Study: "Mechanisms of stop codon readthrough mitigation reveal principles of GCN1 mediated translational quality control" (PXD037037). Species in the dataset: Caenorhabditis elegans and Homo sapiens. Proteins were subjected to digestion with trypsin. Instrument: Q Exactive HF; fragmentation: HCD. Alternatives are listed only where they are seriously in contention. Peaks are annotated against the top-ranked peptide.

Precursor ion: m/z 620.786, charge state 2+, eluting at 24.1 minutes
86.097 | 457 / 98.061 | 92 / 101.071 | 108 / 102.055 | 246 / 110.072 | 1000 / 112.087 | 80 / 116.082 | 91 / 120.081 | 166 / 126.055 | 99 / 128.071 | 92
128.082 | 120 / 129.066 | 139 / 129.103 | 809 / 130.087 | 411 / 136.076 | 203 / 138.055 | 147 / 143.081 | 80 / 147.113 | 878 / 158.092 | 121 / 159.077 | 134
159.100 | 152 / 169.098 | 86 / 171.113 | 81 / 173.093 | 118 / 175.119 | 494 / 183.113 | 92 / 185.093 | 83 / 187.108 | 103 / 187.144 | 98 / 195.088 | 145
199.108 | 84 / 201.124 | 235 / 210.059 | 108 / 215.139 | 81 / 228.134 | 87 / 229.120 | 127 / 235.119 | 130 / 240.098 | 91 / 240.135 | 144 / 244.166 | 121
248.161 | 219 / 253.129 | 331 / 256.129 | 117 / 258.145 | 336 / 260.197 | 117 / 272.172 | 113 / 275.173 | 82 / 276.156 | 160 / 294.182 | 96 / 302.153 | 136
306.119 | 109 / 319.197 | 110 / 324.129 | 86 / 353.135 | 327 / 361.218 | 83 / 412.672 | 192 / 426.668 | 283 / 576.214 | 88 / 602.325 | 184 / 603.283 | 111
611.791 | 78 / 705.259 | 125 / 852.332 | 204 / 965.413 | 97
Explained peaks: 86.097: imm. L/I; 102.055: imm. E; 110.072: imm. H; 120.081: imm. F; 129.103: y1-18; 130.087: y1-17; 147.113: y1; 195.088: b2; 258.145: y2-18; 276.156: y2; 306.119: b3-18; 324.129: b3; 353.135: b6^2; 426.668: b7^2; 576.214: b5; 705.259: b6; 852.332: b7; 965.413: b8
Putative peptide: HGEHDEFLEK 99%
Mods: none
Theoretical neutral mass: 1239.5520 Da
Bonds covered: 7 of 9
Protein match: Delta(6)-fatty-acid desaturase fat-3 (fat-3, Q23221)
Stretches of unproven order: H1-G2, H4-D5